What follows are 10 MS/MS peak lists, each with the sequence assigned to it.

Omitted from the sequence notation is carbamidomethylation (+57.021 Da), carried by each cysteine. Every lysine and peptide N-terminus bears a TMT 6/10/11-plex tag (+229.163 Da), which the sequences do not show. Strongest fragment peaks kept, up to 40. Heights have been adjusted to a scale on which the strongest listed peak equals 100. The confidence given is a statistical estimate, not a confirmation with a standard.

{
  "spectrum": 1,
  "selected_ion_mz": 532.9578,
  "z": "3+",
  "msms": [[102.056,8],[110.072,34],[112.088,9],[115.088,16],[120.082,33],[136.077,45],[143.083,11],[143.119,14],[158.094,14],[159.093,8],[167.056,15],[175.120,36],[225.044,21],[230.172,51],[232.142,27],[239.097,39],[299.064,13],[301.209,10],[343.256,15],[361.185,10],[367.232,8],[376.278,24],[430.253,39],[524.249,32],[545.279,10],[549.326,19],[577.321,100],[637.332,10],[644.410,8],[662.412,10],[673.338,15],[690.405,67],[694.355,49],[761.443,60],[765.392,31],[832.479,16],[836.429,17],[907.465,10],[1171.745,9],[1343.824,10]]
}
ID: AEFIAAAGLYEGR (confident, 99%)
Ions assigned: 175.12 = y1 | 232.14 = y2 | 361.19 = y3 | 524.25 = y4 | 637.33 = y5 | 694.36 = y6 | 765.39 = y7 | 836.43 = y8 | 907.47 = y9 | 301.21 = b1 | 430.25 = b2 | 577.32 = b3 | 690.41 = b4 | 761.44 = b5 | 832.48 = b6 | 158.09 = y1-NH3 | 549.33 = a3 | 662.41 = a4 | 115.09 = int AA-CO | 143.08 = int AA | 102.06 = Imm-E | 112.09 = Imm-R-NH3 | 120.08 = Imm-F | 136.08 = Imm-Y | 230.17 = tag ion

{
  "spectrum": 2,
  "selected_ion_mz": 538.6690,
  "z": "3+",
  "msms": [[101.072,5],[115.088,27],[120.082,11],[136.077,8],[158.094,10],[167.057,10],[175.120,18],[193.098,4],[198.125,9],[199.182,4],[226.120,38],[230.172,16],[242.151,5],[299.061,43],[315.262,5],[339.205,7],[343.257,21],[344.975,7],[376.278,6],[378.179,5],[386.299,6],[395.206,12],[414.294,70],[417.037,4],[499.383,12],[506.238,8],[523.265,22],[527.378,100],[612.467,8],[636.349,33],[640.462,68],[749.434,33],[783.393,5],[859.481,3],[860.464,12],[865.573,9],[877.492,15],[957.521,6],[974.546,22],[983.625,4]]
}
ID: LALLPQLLQGYR (confident, 99%)
Ions assigned: 175.12 = y1 | 395.21 = y3 | 523.27 = y4 | 636.35 = y5 | 749.43 = y6 | 877.49 = y7 | 974.55 = y8 | 343.26 = b1 | 414.29 = b2 | 527.38 = b3 | 640.46 = b4 | 865.57 = b6 | 158.09 = y1-NH3 | 378.18 = y3-NH3 | 506.24 = y4-NH3 | 860.46 = y7-NH3 | 957.52 = y8-NH3 | 315.26 = a1 | 386.30 = a2 | 499.38 = a3 | 612.47 = a4 | 198.13 = int PQ-CO | 226.12 = int PQ | 242.15 = int QL | 339.21 = int LPQ | 101.07 = Imm-Q | 136.08 = Imm-Y | 230.17 = tag ion

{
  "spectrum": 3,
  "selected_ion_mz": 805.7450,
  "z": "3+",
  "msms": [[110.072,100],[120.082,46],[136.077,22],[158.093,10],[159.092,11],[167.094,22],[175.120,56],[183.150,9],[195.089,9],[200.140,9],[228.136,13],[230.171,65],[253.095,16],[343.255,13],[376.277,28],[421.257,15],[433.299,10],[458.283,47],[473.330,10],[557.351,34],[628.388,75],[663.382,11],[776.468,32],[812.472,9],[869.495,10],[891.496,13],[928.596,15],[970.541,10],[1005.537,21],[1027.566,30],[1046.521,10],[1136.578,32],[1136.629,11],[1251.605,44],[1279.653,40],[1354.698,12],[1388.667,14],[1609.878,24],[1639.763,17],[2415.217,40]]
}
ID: LDVAPSGTGHDMNDLLEFVR (confident, 99%)
Ions assigned: 175.12 = y1 | 421.26 = y3 | 663.38 = y5 | 776.47 = y6 | 891.50 = y7 | 1005.54 = y8 | 1136.58 = y9 | 1251.61 = y10 | 1388.67 = y11 | 343.26 = b1 | 458.28 = b2 | 557.35 = b3 | 628.39 = b4 | 812.47 = b6 | 869.50 = b7 | 970.54 = b8 | 1027.57 = b9 | 1279.65 = b11 | 1639.76 = b14 | 158.09 = y1-NH3 | 2415.22 = prec | 167.09 = int GH-CO | 195.09 = int GH | 253.10 = int HD | 110.07 = Imm-H | 120.08 = Imm-F | 230.17 = tag ion

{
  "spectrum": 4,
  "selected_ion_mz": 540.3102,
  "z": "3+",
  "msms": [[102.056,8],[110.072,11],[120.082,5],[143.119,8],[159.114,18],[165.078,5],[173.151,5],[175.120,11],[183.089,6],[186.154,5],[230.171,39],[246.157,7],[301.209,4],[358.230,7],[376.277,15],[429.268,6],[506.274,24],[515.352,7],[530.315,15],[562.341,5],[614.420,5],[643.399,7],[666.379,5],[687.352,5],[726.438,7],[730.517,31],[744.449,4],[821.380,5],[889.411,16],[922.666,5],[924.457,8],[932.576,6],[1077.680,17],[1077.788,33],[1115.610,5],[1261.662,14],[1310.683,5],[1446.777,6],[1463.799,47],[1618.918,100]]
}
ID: QAEESDVVRK (confident, 99%)
Ions assigned: 376.28 = y1 | 730.52 = y4 | 932.58 = y6 | 358.23 = b1 | 429.27 = b2 | 687.35 = b4 | 889.41 = b6 | 515.35 = y2-NH3 | 614.42 = y3-NH3 | 530.32 = a3 | 1618.92 = prec | 102.06 = Imm-E | 230.17 = tag ion

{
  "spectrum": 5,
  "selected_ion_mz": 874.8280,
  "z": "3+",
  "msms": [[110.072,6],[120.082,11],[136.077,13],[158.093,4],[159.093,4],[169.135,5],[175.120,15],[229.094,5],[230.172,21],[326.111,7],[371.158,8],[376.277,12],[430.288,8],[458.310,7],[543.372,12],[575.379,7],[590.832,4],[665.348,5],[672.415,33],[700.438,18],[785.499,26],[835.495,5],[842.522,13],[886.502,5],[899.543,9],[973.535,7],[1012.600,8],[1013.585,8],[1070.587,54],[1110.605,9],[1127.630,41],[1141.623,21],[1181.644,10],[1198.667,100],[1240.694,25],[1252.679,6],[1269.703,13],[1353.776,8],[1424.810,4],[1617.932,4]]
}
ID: SILELGGNNAAIVAPSADIELAVR (confident, 99%)
Ions assigned: 175.12 = y1 | 458.31 = y4 | 700.44 = y6 | 886.50 = y8 | 973.54 = y9 | 1070.59 = y10 | 1141.62 = y11 | 1240.69 = y12 | 1353.78 = y13 | 1424.81 = y14 | 430.29 = b2 | 543.37 = b3 | 672.42 = b4 | 785.50 = b5 | 842.52 = b6 | 899.54 = b7 | 1013.59 = b8 | 1127.63 = b9 | 1198.67 = b10 | 1269.70 = b11 | 158.09 = y1-NH3 | 1110.61 = b9-NH3 | 1181.64 = b10-NH3 | 1252.68 = b11-NH3 | 229.09 = int NN | 371.16 = int PSAD | 230.17 = tag ion

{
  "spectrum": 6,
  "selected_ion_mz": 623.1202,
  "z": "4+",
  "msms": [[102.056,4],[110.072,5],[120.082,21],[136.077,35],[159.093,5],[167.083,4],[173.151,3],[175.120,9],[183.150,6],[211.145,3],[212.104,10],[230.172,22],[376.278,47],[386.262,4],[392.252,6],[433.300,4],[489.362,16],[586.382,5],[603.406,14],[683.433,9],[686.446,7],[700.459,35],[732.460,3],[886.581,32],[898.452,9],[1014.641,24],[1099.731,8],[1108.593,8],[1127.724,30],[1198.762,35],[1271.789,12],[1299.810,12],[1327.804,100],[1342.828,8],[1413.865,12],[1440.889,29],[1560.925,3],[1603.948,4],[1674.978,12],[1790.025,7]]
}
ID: AKLDQLAELYADPNIK (confident, 99%)
Ions assigned: 376.28 = y1 | 489.36 = y2 | 603.41 = y3 | 700.46 = y4 | 886.58 = b4 | 1014.64 = b5 | 1127.72 = b6 | 1198.76 = b7 | 1327.80 = b8 | 1440.89 = b9 | 1603.95 = b10 | 1674.98 = b11 | 1790.03 = b12 | 586.38 = y3-NH3 | 683.43 = y4-NH3 | 1099.73 = a6 | 1299.81 = a8 | 212.10 = int PN | 102.06 = Imm-E | 136.08 = Imm-Y | 230.17 = tag ion

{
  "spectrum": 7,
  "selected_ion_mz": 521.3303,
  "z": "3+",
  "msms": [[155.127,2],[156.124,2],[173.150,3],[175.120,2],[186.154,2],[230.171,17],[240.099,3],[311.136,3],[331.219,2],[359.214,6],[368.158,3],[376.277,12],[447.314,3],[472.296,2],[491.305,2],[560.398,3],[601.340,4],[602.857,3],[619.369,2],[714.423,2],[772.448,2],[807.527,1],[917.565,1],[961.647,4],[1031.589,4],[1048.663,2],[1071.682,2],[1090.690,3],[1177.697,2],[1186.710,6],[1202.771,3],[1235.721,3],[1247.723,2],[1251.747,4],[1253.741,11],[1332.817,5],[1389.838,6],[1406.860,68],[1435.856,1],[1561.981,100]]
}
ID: EIELKDK (fairly confident, 90%)
Ions assigned: 376.28 = y1 | 491.31 = y2 | 961.65 = y4 | 1090.69 = y5 | 359.21 = b1 | 472.30 = b2 | 601.34 = b3 | 714.42 = b4 | 1071.68 = b5 | 1186.71 = b6 | 331.22 = a1 | 1561.98 = prec | 230.17 = tag ion

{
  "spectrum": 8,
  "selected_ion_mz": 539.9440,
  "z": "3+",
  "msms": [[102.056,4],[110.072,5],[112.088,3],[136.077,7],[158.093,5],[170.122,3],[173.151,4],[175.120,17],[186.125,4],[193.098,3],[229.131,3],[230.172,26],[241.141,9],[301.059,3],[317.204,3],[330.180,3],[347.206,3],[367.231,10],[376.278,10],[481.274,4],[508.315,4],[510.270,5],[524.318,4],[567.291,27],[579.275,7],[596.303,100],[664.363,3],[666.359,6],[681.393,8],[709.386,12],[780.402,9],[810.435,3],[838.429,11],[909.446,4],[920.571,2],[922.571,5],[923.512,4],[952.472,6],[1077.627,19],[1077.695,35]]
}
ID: HNDLENVGYTAR (confident, 99%)
Ions assigned: 175.12 = y1 | 347.21 = y3 | 510.27 = y4 | 567.29 = y5 | 666.36 = y6 | 780.40 = y7 | 909.45 = y8 | 367.23 = b1 | 481.27 = b2 | 241.14 = b2++ | 596.30 = b3 | 709.39 = b4 | 838.43 = b5 | 952.47 = b6 | 158.09 = y1-NH3 | 229.13 = y2-NH3 | 330.18 = y3-NH3 | 579.28 = b3-NH3 | 681.39 = a4 | 810.44 = a5 | 102.06 = Imm-E | 110.07 = Imm-H | 112.09 = Imm-R-NH3 | 136.08 = Imm-Y | 230.17 = tag ion

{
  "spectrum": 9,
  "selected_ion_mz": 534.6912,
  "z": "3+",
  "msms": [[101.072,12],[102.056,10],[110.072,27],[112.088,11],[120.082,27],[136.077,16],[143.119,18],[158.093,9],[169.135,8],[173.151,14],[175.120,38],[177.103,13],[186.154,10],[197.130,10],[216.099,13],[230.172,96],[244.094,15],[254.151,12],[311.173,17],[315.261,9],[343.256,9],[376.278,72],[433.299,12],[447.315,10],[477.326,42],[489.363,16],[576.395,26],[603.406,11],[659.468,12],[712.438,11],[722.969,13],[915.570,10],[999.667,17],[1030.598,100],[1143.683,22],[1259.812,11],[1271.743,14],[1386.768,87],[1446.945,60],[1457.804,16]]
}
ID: IAIKDAGVK (fairly confident, 90%)
Ions assigned: 376.28 = y1 | 603.41 = y4 | 1259.81 = y8 | 343.26 = b1 | 999.67 = b5 | 315.26 = a1 | 230.17 = tag ion

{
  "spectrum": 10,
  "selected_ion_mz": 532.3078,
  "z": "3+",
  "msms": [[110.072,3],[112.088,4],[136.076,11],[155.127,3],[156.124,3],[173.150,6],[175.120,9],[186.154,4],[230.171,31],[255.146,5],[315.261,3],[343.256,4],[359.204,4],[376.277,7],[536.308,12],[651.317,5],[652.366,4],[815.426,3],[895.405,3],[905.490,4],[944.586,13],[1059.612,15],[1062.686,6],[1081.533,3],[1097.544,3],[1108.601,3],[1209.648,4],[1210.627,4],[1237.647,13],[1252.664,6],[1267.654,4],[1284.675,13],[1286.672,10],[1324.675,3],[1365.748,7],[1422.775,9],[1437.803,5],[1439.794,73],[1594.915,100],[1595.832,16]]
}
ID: LKEDDCK (fairly confident, 90%)
Ions assigned: 376.28 = y1 | 536.31 = y2 | 895.41 = y5 | 1252.66 = y6 | 343.26 = b1 | 944.59 = b4 | 1059.61 = b5 | 315.26 = a1 | 1594.92 = prec | 230.17 = tag ion

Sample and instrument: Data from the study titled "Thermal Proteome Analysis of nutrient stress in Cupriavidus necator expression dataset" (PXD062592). Origin (species): Cupriavidus necator H16. The digest was prepared with trypsin. Instrument for these spectra: Q Exactive. The peak lists were processed by MaxQuant, which moves fragments of known charge to their 1+ m/z.